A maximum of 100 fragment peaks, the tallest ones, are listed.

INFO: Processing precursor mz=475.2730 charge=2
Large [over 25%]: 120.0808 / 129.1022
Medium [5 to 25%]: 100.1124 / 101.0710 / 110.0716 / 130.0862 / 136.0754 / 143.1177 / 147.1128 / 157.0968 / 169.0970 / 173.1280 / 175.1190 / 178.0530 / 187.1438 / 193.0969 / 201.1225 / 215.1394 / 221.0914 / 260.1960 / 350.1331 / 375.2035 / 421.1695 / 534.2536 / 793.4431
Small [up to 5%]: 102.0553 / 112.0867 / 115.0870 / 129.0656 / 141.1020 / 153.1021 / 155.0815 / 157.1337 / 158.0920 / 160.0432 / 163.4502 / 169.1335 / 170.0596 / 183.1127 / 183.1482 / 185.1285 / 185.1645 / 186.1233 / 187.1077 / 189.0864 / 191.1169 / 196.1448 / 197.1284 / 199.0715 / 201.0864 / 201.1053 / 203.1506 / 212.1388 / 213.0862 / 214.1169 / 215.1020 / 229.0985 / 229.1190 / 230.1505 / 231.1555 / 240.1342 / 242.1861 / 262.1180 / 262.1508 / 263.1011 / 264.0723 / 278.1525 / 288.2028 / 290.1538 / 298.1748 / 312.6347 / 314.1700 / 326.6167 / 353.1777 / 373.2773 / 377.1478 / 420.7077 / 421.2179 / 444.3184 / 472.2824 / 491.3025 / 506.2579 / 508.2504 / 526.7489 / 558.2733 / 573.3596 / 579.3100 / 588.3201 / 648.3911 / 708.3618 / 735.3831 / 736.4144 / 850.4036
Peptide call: GVGYEAILK (99%)
PTMs: none
Mass error: +3.6 ppm
Matched intensity: 45%
Bond coverage: 7 of 8
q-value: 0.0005
Neutral mass: 948.531 Da
What each peak is: 102.06 [Imm-E]; 129.10 [a2]; 130.09 [y1-NH3]; 136.08 [Imm-Y]; 147.11 [y1]; 157.10 [b2]; 186.12 [a3]; 214.12 [b3]; 242.19 [y2-H2O]; 260.20 [y2]; 314.17 [int. EAI]; 350.13 [int. GYE]; 373.28 [y3]; 421.17 [int. GYEA]; 444.32 [y4]; 573.36 [y5]; 736.41 [y6]; 793.44 [y7]

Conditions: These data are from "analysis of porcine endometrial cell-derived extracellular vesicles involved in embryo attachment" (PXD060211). Sample source (organism): Sus scrofa domesticus. Conditions of this sample: strain: primary endometrial cells; material: extracellular vesicles from cell culture medium; medium: DMEM without fetal bovine serum. Proteins were subjected to digestion with trypsin. Mass spectrometer: Q Exactive.